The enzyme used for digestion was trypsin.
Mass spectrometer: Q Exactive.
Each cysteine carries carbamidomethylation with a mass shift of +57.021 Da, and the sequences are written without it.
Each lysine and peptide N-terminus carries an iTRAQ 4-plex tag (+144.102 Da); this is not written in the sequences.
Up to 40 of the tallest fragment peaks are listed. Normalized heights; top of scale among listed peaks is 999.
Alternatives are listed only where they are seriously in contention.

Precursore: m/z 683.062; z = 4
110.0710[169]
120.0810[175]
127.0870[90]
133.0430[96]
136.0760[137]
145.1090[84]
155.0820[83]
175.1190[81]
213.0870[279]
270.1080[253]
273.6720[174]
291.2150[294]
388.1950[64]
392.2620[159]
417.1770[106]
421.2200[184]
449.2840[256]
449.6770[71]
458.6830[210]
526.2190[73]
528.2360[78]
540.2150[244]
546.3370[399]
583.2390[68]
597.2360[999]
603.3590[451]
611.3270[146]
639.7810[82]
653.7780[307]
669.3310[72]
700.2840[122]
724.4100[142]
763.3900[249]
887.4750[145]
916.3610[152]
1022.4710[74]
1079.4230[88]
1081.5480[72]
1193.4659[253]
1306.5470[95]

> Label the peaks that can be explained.
291.2150 = y1+ +K, 392.2620 = y2+ +T, 449.2840 = y3+ +G, 546.3370 = y4+ +P, 273.6720 = y4++, 603.3590 = y5+ +G, 763.3900 = y6+ +C, 528.2360 = b3+ +DMH, 700.2840 = b5+ +GD, 916.3610 = b7+ +SE, 458.6830 = b7++, 1079.4230 = b8+ +Y, 540.2150 = b8++, 1193.4659 = b9+ +N, 597.2360 = b9++, 1306.5470 = b10+ +I, 653.7780 = b10++, 449.6770 = b7-H2O++, 127.0870 = GP-CO internal, 155.0820 = GP internal, 213.0870 = PD internal, 270.1080 = GPD internal, 417.1770 = FGPD internal, 110.0710 = imm(H), 120.0810 = imm(F), 133.0430 = imm(C(cam)), 136.0760 = imm(Y), 145.1090 = cleaved tag

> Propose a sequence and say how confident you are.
{"DMHGDSEYNIMFGPDICGPGTK": "99%"}